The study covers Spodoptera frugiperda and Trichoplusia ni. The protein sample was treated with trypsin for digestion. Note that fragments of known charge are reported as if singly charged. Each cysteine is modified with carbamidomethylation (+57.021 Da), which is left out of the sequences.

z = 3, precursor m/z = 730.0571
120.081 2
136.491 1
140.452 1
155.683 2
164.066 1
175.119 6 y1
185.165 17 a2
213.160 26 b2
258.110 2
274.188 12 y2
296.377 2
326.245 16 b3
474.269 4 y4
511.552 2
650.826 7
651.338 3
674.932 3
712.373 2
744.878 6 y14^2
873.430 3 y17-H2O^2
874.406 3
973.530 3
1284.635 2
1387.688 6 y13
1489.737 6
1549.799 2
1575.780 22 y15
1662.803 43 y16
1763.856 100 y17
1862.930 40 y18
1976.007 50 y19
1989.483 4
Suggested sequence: LVLVTSSTSPSGSNIRDAEVR
Match probability: 0.99
Not ruled out: none
Modifications: none | Elemental formula: C91H158N28O34 | Precursor mass error: -0.0 ppm | Cleavages seen: 10 of 20 | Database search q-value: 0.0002 | Precursor neutral mass: 2187.149 Da | Order not shown by the fragments: L1-V2, S9-D17, A18-E19